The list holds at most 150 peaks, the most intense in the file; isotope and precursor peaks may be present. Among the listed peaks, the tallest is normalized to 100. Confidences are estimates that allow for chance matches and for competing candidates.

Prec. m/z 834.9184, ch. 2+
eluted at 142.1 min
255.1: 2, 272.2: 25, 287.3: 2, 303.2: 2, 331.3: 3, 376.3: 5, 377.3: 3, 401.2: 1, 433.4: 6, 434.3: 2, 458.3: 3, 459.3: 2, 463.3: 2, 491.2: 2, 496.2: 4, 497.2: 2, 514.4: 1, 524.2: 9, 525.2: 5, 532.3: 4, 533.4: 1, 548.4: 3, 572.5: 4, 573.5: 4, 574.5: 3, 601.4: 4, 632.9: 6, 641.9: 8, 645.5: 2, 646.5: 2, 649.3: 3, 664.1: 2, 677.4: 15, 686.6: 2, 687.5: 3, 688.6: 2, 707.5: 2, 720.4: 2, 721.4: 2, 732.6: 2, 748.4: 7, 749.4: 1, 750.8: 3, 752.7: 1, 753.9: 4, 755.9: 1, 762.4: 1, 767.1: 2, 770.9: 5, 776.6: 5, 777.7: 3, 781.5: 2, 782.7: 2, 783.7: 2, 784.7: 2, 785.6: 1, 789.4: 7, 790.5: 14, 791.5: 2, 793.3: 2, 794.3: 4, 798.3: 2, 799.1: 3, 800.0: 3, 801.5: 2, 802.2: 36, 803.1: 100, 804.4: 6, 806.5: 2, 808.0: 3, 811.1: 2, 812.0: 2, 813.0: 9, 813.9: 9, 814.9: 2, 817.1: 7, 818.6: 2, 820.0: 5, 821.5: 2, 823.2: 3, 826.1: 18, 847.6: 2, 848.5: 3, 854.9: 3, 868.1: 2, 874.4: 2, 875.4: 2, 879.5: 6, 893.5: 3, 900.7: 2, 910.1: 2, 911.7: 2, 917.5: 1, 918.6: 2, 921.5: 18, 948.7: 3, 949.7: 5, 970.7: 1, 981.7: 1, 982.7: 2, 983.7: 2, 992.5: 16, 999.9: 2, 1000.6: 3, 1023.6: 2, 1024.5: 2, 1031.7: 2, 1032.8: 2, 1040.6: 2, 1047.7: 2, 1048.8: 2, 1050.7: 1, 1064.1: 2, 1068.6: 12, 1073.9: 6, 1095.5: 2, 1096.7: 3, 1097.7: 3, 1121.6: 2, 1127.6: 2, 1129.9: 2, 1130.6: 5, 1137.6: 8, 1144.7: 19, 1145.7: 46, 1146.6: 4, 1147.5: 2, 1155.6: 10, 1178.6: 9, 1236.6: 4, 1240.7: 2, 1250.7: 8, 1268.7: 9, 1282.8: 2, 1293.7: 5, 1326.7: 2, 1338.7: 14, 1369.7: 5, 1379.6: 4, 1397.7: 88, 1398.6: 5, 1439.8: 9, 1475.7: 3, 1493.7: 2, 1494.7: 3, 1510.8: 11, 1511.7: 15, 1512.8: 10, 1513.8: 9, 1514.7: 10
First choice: [TMT6plex]-TC[Carbamidomethyl]GELMFSLEPR - 99%
PTMs: a TMT 6/10/11-plex tag on the N-terminus and carbamidomethylation on C2
Error: +0.5 ppm
Cleavages seen: 11 of 11
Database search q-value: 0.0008
Observed mass: 1667.822 Da
Specificity: one end was not made by the enzyme
Peak assignments: y2 = 272.2, b1 = 331.3, b2 = 491.2, b3 = 548.4, y5 = 601.4, a4 = 649.3, b4 = 677.4, y6 = 748.4, y6 iso1 = 749.4, b5 = 790.5, b5 iso1 = 791.5, parent-18^2 = 826.1, y7 = 879.5, a6 = 893.5, b6 = 921.5, y8 = 992.5, a7 = 1040.6, b7 = 1068.6, y9 = 1121.6, b8-18 = 1137.6, b8 = 1155.6, y10 = 1178.6, b9-18 = 1250.7, b9 = 1268.7, y11 = 1338.7, a10 = 1369.7, b10-18 = 1379.6, b10 = 1397.7, b10 iso1 = 1398.6, b11 = 1494.7

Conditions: The origin of the sample is Homo sapiens. The peptides come from proteins digested with trypsin. Recorded with CID fragmentation (instrument: Orbitrap Fusion Lumos). Fragment m/z values are accurate only to about 0.5.